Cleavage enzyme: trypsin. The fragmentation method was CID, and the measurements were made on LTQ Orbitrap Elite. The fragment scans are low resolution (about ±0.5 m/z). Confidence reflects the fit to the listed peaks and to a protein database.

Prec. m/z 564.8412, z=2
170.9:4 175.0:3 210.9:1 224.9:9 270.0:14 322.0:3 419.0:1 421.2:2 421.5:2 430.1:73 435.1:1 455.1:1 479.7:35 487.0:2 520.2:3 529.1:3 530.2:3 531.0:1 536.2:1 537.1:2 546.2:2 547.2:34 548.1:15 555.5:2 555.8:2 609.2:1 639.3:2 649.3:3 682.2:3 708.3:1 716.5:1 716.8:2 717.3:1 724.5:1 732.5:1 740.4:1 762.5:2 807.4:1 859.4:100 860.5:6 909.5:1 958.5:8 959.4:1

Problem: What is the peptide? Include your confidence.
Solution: {"VAVPIEVVFR": "near certain"}

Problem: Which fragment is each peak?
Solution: {"y1": 175.0, "y2": 322.0, "y3": 421.2, "y4": 520.2, "y5": 649.3, "y7": 859.4, "y7++": 430.1, "y8": 958.5, "y8++": 479.7, "b2": 170.9, "b3": 270.0, "b6": 609.2, "b7": 708.3, "b8": 807.4, "p-H2O++": 555.8, "y7 isotope": 860.5, "y8 isotope": 959.4}